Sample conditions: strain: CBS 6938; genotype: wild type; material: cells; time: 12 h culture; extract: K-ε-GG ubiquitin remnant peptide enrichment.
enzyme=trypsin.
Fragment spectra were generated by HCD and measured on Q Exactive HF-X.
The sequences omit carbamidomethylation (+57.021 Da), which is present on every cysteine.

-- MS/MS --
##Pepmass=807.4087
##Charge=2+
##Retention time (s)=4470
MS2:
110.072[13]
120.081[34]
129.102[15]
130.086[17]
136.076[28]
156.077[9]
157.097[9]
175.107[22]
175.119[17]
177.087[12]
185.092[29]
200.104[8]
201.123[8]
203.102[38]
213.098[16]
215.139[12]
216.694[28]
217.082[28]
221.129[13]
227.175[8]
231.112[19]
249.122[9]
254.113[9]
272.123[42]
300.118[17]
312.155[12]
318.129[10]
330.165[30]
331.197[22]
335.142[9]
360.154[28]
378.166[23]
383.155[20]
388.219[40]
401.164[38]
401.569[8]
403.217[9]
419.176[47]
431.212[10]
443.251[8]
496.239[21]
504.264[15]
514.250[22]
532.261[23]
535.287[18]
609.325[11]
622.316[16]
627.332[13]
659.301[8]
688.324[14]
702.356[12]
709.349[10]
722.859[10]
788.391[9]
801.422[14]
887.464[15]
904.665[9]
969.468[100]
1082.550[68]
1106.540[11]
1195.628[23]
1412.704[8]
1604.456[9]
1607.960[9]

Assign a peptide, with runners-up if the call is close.
TTSEILYPSSFGPSK
Confidence: 0.99

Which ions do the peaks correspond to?
331.197 → y3
388.219 → y4
535.287 → y5
622.316 → y6
709.349 → y7
969.468 → y9
1082.550 → y10
1195.628 → y11
203.102 → b2
419.176 → b4
532.261 → b5
129.102 → y1-H2O
130.086 → y1-NH3
788.391 → y8-H2O
185.092 → b2-H2O
272.123 → b3-H2O
401.164 → b4-H2O
514.250 → b5-H2O
627.332 → b6-H2O
175.107 → a2
504.264 → a5
217.082 → int SE
227.175 → int IL
300.118 → int TSE-H2O
312.155 → int SEI-H2O
318.129 → int TSE
330.165 → int SEI
431.212 → int TSEI
443.251 → int SEIL
120.081 → Imm-F
136.076 → Imm-Y

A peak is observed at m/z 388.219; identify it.
m/z 388.219 is labelled y4, which refers to the last 4 residues (GPSK), charge 1+.